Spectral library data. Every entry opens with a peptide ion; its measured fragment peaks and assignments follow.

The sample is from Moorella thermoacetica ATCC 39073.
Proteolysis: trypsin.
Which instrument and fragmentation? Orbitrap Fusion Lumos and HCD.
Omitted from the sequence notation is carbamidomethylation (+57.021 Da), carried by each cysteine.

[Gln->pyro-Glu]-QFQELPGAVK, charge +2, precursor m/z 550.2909
120.081 -> 126 <F immonium>
129.103 -> 40 <y1-H2O>
130.087 -> 35 <y1-NH3>
136.076 -> 33
141.102 -> 25
143.118 -> 30 <int(AV-CO)>
147.113 -> 90 <y1>
155.082 -> 25 <int(PG)>
166.087 -> 165
169.097 -> 37
171.113 -> 109 <int(AV)>
175.120 -> 48
178.252 -> 57
186.092 -> 20
186.124 -> 551
214.119 -> 569
223.108 -> 107
226.119 -> 150 <int(PGA)>
231.113 -> 326 <a2>
236.150 -> 35 <y5^2>
240.098 -> 32 <int(QE-H2O)>
241.081 -> 172
246.181 -> 86 <y2>
258.108 -> 220 <int(QE)>
259.108 -> 173 <b2>
276.134 -> 79 <int(FQ)>
297.192 -> 134
299.178 -> 22
308.161 -> 21
309.193 -> 25
310.200 -> 30
311.176 -> 26
317.219 -> 38 <y3>
325.187 -> 187 <int(PGAV)>
327.203 -> 205
328.206 -> 280
336.193 -> 147
337.195 -> 230
339.204 -> 26 <int(LPGA)>
343.198 -> 27
359.170 -> 31 <a3>
374.241 -> 82 <y4>
384.226 -> 31
385.226 -> 53
387.167 -> 502 <b3>
412.237 -> 100 <y8-H2O^2>
438.272 -> 25
443.744 -> 22
446.248 -> 84
453.284 -> 34
471.174 -> 19
471.293 -> 1000 <y5>
499.185 -> 31 <b4-NH3>
516.209 -> 209 <b4>
532.304 -> 25
533.301 -> 48
566.370 -> 25
584.378 -> 269 <y6>
615.355 -> 24
695.411 -> 59 <y7-H2O>
713.420 -> 258 <y7>
772.452 -> 21
806.446 -> 26
824.453 -> 67 <y8-NH3>
Confidence: high

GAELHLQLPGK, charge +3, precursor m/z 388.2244
110.072 -> 318 <H immonium>
120.081 -> 75
129.066 -> 210 <b2>
129.103 -> 275 <y1-H2O>
130.086 -> 170 <y1-NH3>
133.086 -> 252
136.076 -> 155
143.118 -> 59
147.113 -> 318 <y1>
155.082 -> 88 <int(PG)>
157.134 -> 332
173.092 -> 173 <int(AE-CO)>
175.119 -> 273
177.113 -> 96
178.240 -> 116
185.129 -> 157
185.165 -> 61
186.124 -> 74 <y2-H2O>
187.145 -> 76
197.129 -> 66
201.087 -> 80 <int(AE)>
204.134 -> 333 <y2>
215.140 -> 186
216.098 -> 104
223.156 -> 94 <int(LH-CO)>
231.076 -> 117
234.125 -> 52
242.151 -> 93 <int(LQ)>
251.150 -> 250 <int(LH)>
272.173 -> 63
283.175 -> 125 <y3-H2O>
288.205 -> 51
299.136 -> 50
300.156 -> 65
301.187 -> 1000 <y3>
330.638 -> 78
331.178 -> 65
361.199 -> 52
362.183 -> 241 <int(ELH-H2O)>
371.230 -> 152
379.207 -> 101 <int(HLQ)>
380.192 -> 222 <int(ELH)>
396.740 -> 474 <y7^2>
414.273 -> 149 <y4>
453.284 -> 102 <y8^2>
475.270 -> 108
492.295 -> 250 <int(LHLQ)>
493.285 -> 90
497.320 -> 266
508.798 -> 148 <y9-H2O^2>
517.805 -> 66 <y9^2>
525.304 -> 94 <y5-NH3>
542.327 -> 98 <y5>
560.388 -> 90
603.325 -> 238 <b6-H2O>
610.404 -> 189
621.336 -> 146 <b6>
655.415 -> 273 <y6>
661.443 -> 104
716.407 -> 87
725.435 -> 121
734.420 -> 74
792.477 -> 84 <y7>
796.467 -> 152
Confidence: high

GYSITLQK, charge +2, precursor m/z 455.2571
120.081 -> 135
129.103 -> 104 <y1-H2O>
130.087 -> 42 <y1-NH3>
136.076 -> 643 <Y immonium>
143.118 -> 30
147.113 -> 78 <y1>
155.118 -> 22
157.134 -> 54
173.129 -> 150 <int(SI-CO)>
175.119 -> 37
178.253 -> 20
187.108 -> 98
187.144 -> 81 <int(IT-CO)>
193.097 -> 1000 <a2>
197.129 -> 19 <int(IT-H2O)>
201.124 -> 72 <int(SI)>
207.113 -> 60
213.087 -> 37
215.139 -> 62 <int(IT)>
221.092 -> 122 <b2>
239.150 -> 25
240.134 -> 49
241.082 -> 149
242.150 -> 48 <int(LQ)>
257.161 -> 99 <y2-H2O>
258.145 -> 161 <y2-NH3>
261.156 -> 26
267.150 -> 30
275.172 -> 142 <y2>
284.161 -> 89 <int(SIT-H2O)>
290.114 -> 62 <b3-H2O>
302.171 -> 129 <int(SIT)>
308.124 -> 54 <b3>
336.208 -> 60 <y6-H2O^2>
338.100 -> 20
343.198 -> 52 <int(TLQ)>
356.109 -> 107
369.250 -> 25
375.200 -> 37
388.256 -> 103 <y3>
397.246 -> 91
410.225 -> 35
415.256 -> 35 <int(SITL)>
424.224 -> 19
425.229 -> 212
425.723 -> 62
440.245 -> 21
446.239 -> 56
446.734 -> 24
472.278 -> 25 <y4-NH3>
489.304 -> 299 <y4>
561.309 -> 21
595.325 -> 27
602.388 -> 115 <y5>
613.301 -> 42
614.304 -> 47
671.411 -> 36 <y6-H2O>
672.396 -> 25 <y6-NH3>
674.395 -> 24
689.420 -> 510 <y6>
699.405 -> 28
724.364 -> 55
761.376 -> 24
872.524 -> 25
Confidence: high